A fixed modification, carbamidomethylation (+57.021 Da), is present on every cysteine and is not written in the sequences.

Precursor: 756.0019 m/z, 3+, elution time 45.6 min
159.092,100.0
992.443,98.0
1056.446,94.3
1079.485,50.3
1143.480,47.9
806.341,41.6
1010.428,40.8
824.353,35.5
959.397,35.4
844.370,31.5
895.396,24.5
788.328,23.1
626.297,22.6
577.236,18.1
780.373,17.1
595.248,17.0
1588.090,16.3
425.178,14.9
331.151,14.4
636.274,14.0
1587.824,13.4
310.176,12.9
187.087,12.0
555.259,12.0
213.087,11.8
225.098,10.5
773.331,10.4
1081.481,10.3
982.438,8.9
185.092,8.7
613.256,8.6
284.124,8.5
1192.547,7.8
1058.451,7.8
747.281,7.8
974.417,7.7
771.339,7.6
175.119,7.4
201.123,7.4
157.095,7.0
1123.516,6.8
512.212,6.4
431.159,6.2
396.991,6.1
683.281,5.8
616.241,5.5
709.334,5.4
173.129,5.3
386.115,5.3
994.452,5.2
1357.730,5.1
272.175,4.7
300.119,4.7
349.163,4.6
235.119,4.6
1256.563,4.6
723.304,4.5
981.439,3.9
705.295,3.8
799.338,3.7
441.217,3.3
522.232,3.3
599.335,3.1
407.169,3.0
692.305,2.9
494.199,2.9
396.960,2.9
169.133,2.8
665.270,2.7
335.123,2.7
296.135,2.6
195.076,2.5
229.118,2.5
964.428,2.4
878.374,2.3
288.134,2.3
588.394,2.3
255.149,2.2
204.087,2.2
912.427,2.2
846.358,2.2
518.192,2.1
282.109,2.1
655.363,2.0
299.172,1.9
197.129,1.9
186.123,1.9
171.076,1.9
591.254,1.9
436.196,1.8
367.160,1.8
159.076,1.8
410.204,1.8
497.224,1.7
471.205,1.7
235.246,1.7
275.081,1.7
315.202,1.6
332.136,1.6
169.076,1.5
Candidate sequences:
1) NPHSAESTWLSPDAM[+15.9949]ANMYK, 99%
Modified residues: oxidation on M15 | Precursor error: +0.4 ppm | Bond coverage: 15 of 19 | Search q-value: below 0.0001 | Neutral mass: 2264.984 Da
Interpreted peaks:
| m/z | ion |
|---|---|
| 159.092 | W immonium |
| 992.443 | y9-CH4SO |
| 1056.446 | y9 |
| 1079.485 | y10-CH4SO |
| 1143.480 | y10 |
| 806.341 | b8-H2O |
| 1010.428 | b9 |
| 824.353 | b8 |
| 959.397 | y8 |
| 844.370 | y7 |
| 895.396 | y8-CH4SO |
| 626.297 | y5 |
| 780.373 | y7-CH4SO |
| 425.178 | int. HSAE |
| 331.151 | b3-H2O |
| 636.274 | b6 |
| 310.176 | y2 |
| 555.259 | y4 |
| 213.087 | int. PD |
| 225.098 | int. HS |
| 773.331 | y6 |
| 982.438 | a9 |
| 185.092 | int. SP |
| 284.124 | int. PDA |
| 1192.547 | b11-H2O |
| 201.123 | int. LS |
| 157.095 | int. SP-CO |
| 1123.516 | b10 |
| 431.159 | int. PDAM[+15.9949] |
| 616.241 | int. PDAM[+15.9949]AN |
| 709.334 | y6-CH4SO |
| 173.129 | int. LS-CO |
| 300.119 | int. SPD |
| 349.163 | b3 |
| 235.119 | int. PH |
| 1256.563 | y11 |
| 723.304 | b7 |
| 705.295 | b7-H2O |
| 441.217 | y3 |
| 522.232 | int. PHSAE |
| 296.135 | int. HSA |
| 195.076 | b2-NH3 |
| 288.134 | int. TW |
| 282.109 | int. SPD-H2O |
| 436.196 | b4 |
| 159.076 | int. SA |
| 332.136 | b3-NH3 |

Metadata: The specimen is from Schistosoma mansoni. Sample details: material: esophageal fragment; time: adult, 45 days after mouse infection. Digestion enzyme: trypsin.